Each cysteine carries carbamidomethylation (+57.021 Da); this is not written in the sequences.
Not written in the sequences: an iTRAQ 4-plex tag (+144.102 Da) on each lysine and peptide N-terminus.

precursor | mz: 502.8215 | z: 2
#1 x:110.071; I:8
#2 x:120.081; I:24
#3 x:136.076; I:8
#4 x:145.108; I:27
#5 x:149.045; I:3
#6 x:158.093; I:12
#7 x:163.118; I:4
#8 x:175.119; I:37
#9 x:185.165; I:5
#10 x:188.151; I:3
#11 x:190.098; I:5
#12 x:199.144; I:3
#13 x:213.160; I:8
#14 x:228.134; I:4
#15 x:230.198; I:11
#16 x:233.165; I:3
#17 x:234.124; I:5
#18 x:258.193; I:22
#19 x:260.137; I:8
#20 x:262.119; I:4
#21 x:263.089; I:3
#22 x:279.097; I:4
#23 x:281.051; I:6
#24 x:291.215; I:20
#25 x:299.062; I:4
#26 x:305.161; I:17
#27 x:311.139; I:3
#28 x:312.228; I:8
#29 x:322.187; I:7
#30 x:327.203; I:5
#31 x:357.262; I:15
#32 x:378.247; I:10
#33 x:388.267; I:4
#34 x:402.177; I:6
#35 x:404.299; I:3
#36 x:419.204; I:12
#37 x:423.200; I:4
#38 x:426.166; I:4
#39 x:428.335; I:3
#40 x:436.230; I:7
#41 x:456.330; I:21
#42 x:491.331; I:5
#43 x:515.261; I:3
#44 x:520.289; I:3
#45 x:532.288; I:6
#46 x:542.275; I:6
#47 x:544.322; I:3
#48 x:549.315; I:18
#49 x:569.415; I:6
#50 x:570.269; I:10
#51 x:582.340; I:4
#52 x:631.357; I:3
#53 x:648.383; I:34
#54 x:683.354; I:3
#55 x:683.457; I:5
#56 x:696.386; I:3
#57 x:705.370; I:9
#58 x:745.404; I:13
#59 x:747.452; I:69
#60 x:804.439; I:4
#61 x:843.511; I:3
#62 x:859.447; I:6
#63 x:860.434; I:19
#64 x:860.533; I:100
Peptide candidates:
1) LVVLNFR (prob. 0.99)
PTMs: only the fixed ones
Elemental formula: C45[13C]3H81N12[15N]O10
Matched intensity: 56%
Backbone bonds with an ion: 6 of 6
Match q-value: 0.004
Taxon: Mus musculus
Neutral mass: 1003.628 Da
Order not fixed by the main ion series: none
What each peak is: 120.08: imm F, 145.11: whole tag, 158.09: y1-NH3, 175.12: y1, 185.17: int VL-CO, 199.14: int VV, 213.16: int VL, 228.13: int LN, 230.20: a1, 234.12: int NF-CO, 258.19: b1, 262.12: int NF, 305.16: y2-NH3, 312.23: int VVL, 322.19: y2, 327.20: int VLN, 357.26: b2, 419.20: y3-NH3, 428.34: a3, 436.23: y3, 456.33: b3, 532.29: y4-NH3, 549.32: y4, 569.42: b4, 631.36: y5-NH3, 648.38: y5, 683.46: b5, 747.45: y6

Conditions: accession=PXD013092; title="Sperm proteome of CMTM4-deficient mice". Taxonomy: Mus musculus. Sample conditions: material: sperm; itraq mix: Cmtm4 knockout and wild type. Protein cleavage by trypsin. Which instrument? Q Exactive.